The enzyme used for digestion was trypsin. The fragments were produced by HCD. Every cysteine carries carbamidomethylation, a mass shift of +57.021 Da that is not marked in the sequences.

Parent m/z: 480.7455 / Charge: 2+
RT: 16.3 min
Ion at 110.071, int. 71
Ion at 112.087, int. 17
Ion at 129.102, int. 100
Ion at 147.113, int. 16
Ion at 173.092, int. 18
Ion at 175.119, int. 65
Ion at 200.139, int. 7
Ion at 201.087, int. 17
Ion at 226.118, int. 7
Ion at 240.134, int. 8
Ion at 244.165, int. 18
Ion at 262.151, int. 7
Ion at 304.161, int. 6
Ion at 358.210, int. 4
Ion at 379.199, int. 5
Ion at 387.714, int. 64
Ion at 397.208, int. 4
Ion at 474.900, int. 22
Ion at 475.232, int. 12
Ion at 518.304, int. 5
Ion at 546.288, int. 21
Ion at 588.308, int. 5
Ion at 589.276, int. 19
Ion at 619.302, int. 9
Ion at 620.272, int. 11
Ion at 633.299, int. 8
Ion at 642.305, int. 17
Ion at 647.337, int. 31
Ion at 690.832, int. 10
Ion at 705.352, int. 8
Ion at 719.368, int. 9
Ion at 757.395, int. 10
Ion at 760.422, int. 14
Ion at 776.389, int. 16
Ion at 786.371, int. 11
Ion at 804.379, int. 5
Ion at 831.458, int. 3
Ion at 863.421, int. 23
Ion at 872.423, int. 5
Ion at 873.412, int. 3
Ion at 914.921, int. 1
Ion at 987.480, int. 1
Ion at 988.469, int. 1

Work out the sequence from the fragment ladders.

Taking the precursor at m/z 480.7455 with its charge of 2+, we get a neutral mass of 959.476 Da.

From the C-terminus, the y series, with water plus one proton (19.018) as its origin:
y1 175.119: +156.101 = R
y 546.288: +371.169 = residues not identified by this step
y 647.337: +101.049 = T
y 760.422: +113.085 = L/I
y 831.458: +71.036 = A
From the end of the y ladder to the whole peptide (MH+): 129.03 = E

b series, N-terminal residue first, counted from a proton (1.007):
b2 201.087: +200.080 = possibly A + E (order not shown)
b 786.371: +585.284 = residues not identified by this step
(MH+ - H2O) less the final b ion: 156.10 = R

What the steps support is EALT[371.169]R; they leave the rest open. Read L as L or I.

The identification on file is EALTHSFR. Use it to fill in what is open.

HSF accounts for the 371.169 gap (calc. 371.159).
Whole peptide: calculated 959.482 Da, measured 959.476.

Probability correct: 90%
Fragment matches: immonium H at 110.07; immonium R-NH3 at 112.09; a2 at 173.09; y1 at 175.12; b2 at 201.09; b4-H2O at 397.21; y4 at 546.29; y5 at 647.34; y6 at 760.42; b7 at 786.37; y7 at 831.46